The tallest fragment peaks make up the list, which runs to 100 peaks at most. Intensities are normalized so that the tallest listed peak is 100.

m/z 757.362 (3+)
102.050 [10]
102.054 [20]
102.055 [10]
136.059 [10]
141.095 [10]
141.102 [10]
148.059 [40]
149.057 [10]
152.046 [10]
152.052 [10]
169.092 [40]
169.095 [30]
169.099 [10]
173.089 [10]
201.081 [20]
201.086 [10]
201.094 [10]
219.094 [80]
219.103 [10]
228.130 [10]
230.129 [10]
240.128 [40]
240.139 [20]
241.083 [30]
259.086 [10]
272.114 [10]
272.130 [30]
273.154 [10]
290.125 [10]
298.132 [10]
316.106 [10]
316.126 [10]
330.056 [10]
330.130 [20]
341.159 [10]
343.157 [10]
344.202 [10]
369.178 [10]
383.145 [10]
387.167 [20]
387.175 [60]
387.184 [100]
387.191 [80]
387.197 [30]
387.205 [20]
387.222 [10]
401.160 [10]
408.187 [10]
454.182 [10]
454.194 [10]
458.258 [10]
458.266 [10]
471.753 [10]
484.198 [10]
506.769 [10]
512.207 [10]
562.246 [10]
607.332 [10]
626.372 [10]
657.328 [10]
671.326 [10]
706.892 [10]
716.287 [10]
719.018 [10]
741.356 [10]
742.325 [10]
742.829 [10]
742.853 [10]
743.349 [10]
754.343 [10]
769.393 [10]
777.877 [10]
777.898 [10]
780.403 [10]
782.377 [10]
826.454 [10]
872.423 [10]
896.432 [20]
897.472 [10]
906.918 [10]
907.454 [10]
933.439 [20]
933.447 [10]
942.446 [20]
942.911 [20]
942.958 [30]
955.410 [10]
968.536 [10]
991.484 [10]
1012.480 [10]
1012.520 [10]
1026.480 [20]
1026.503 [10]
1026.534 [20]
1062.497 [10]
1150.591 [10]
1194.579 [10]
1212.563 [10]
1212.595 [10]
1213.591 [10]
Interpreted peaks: 148.06 y1 +E | 219.09 y2 +A | 387.19 y4 +PA | 458.27 b5 | 626.37 b7 +PA | 826.45 b9 +AE | 1012.52 b11 +DA | 506.77 b11^2 | 1212.60 b13 +EA | 671.33 b14^2 +E | 777.88 b17^2 +AAA | 906.92 b19^2 +EE | 942.45 b20^2 +A | 1026.48 b22^2 +PA | 201.09 y2-H2O | 272.13 y3-H2O | 369.18 y4-H2O | 169.10 b2-NH3 | 1194.58 b13-H2O | 933.44 b20-H2O^2 | 240.14 int PAA | 330.13 int EAE | 102.06 imm E | 1213.59 b13 isotope
Interpretation: GKGSKPAAEDAEAEAAAEEAPAAE - 0.90
Modified residues: none
Chemical formula: C93H148N26O40
Calculated monoisotopic mass: 2269.0346 Da
Explained intensity: 30%
Source protein: Chromatin target of PRMT1 protein C-terminal domain-containing protein (CHLRE_13g577900v5, A8HTG7)
Protein positions: 138-161
Stretches of unproven order: G1-K5, P6-A7, A8-E9, D10-A11, E12-A13, P21-A22

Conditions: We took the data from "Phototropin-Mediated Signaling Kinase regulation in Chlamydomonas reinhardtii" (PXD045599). Biological source: Chlamydomonas reinhardtii. Phosphoproteomics of Chlamydomonas reinhardtii wild type and phototropin mutant cells to find kinases in the phototropin signaling pathway. Cells were dark acclimated and then exposed to blue light. Protease for the digest: trypsin. Which instrument? TripleTOF 5600.